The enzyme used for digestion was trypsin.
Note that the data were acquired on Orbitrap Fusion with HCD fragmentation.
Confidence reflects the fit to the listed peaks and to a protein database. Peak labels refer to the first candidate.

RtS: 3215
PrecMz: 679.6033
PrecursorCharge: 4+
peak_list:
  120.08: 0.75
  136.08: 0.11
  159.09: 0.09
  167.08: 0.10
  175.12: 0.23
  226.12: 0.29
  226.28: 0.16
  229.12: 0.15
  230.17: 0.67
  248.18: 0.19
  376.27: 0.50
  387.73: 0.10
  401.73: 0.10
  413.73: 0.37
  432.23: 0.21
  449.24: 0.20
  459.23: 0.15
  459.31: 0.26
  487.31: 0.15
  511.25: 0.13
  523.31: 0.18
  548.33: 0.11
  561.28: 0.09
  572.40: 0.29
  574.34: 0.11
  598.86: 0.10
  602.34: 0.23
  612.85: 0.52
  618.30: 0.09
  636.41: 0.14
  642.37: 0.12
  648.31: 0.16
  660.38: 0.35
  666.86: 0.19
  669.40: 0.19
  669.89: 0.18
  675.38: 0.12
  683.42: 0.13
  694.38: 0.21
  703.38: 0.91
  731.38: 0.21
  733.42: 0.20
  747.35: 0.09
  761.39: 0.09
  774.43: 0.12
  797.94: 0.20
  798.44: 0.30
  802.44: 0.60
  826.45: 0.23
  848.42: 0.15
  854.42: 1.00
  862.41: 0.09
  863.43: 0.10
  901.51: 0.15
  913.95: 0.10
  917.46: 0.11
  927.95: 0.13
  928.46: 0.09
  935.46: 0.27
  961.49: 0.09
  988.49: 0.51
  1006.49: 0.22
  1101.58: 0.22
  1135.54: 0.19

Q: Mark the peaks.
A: 376.27 -> y1 +K(+229.16); 523.31 -> y2 +M(+15.99); 636.41 -> y3 +L; 432.23 -> b2 +(+229.16)-SD; 618.30 -> b3 +W; 747.35 -> b4 +E; 602.34 -> b6++ +VK(+229.16); 666.86 -> b7++ +E; 731.38 -> b8++ +E; 854.42 -> b10++ +MD; 927.95 -> b11++ +F; 459.31 -> y2-CH4SO; 572.40 -> y3-CH4SO; 120.08 -> imm(F); 159.09 -> imm(W); 230.17 -> whole tag

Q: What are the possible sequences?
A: (+229.16)-SDWEVK(+229.16)EEMDFPQLM(+15.99)K(+229.16), probability 99%